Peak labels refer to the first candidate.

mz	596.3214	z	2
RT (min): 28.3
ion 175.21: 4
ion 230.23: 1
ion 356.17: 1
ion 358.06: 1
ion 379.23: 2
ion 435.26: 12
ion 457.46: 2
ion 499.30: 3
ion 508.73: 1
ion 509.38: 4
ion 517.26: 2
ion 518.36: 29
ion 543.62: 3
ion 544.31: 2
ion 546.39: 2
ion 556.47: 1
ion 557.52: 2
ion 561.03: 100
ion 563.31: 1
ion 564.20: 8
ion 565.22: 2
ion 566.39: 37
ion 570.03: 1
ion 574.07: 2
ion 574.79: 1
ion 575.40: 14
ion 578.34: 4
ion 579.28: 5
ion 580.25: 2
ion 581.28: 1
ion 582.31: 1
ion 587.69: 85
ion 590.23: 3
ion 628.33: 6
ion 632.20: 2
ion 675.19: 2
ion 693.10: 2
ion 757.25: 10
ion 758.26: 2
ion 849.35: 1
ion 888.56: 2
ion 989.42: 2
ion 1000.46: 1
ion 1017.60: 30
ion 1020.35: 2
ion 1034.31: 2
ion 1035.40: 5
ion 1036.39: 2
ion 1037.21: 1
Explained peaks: 175.21 [y1] | 435.26 [y3] | 564.20 [y4] | 499.30 [b2] | 628.33 [b3] | 757.25 [b4] | 1017.60 [b6] | 509.38 [b6²⁺] | 587.69 [prec-H2O²⁺] | 565.22 [y4 13C] | 758.26 [b4 13C]
Peptide: (+229.16)-LREEMER
P(correct): 99%
PTMs: a TMT 6/10/11-plex tag on the N-terminus | Elemental formula: C46[13C]4H87N14[15N]O16S | Theoretical neutral mass: 1190.6280 Da | Precursor error: +0.2 ppm | Share of listed intensity explained: 41% | Bonds covered: 4 of 6 | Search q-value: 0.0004 | Measured neutral mass: 1190.628 Da | Order taken from the database: L1-R2, M5-E6

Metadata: Organism of origin: Mus musculus. The sample was digested using trypsin. The peptide ions were fragmented by CID. Fragments were measured at unit resolution, so match them within 0.5 m/z.